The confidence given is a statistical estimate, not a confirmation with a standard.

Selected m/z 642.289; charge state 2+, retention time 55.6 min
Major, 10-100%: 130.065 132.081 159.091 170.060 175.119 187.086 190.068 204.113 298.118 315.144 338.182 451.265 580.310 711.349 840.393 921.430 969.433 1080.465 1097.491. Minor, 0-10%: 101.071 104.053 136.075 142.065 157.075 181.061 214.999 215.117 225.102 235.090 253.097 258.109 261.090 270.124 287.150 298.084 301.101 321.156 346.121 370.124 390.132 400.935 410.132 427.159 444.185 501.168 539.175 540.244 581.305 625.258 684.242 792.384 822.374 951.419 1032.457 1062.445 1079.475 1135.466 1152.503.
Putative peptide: WQEEMELYR [99%]
Modifications: none | Chemical formula: C57H82N14O18S | Calculated mass: 1282.5652 Da | Bond coverage: 8 of 8 | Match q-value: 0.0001 | Taxon: Homo sapiens | Measured neutral mass: 1282.563 Da | Order taken from the database: none
Fragment matches: 159.091: Imm-W, 969.433: y7, 1080.465: y8-NH3, 298.118: b2-NH3, 840.393: y6, 711.349: y5, 1097.491: y8, 315.144: b2, 451.265: y3, 580.310: y4, 175.119: y1, 338.182: y2, 951.419: y7-H2O, 540.244: y8-H2O^2+, 822.374: y6-H2O, 1079.475: y8-H2O, 321.156: y2-NH3, 136.075: Imm-Y, 287.150: a2, 261.090: int(EM), 444.185: b3, 427.159: b3-NH3, 101.071: Imm-Q, 258.109: int(QE), 104.053: Imm-M, 390.132: int(EEM)

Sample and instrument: The sample is from Homo sapiens. Enzyme: trypsin. Acquired on Q Exactive HF.